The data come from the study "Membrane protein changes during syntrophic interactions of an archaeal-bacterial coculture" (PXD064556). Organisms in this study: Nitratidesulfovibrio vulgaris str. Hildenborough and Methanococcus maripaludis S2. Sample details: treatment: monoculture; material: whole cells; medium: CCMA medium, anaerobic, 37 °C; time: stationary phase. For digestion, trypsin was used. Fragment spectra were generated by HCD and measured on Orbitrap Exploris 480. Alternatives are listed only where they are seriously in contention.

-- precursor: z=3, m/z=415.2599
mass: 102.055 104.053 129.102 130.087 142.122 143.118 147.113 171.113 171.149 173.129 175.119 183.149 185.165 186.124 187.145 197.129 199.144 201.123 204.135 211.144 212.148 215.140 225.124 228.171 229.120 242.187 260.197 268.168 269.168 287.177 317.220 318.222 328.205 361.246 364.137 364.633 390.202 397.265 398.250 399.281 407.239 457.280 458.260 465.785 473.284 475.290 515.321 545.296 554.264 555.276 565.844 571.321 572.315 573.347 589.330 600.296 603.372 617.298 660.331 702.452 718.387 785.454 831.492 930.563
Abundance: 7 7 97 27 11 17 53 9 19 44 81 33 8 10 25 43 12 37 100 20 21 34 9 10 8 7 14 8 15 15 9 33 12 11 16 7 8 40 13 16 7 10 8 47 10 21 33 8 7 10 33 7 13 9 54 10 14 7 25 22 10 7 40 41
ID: ITVVEVKEAKK (very high, 99%)
Modified residues: none; Bonds covered: 7 of 10; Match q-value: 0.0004; Source protein: CDC48 cell division cycle protein family member (MMP0176, Q6M0U2); Position in protein: 82-92; Protein's organism: Methanococcus maripaludis; Precursor neutral mass: 1242.758 Da; Order not shown by the fragments: V6-K7, E8-K10
Fragment annotation:
- y1-H2O, 129.102
- y1, 147.113
- y8^2+, 465.785
- b2-H2O, 197.129
- y8, 930.563
- y7, 831.492
- b2, 215.140
- y9^2+, 515.321
- y10^2+, 565.844
- y1-NH3, 130.087
- a2, 187.145
- y6, 702.452
- y4, 475.290
- y4-H2O, 457.280
- y4-NH3, 458.260
- immonium E, 102.055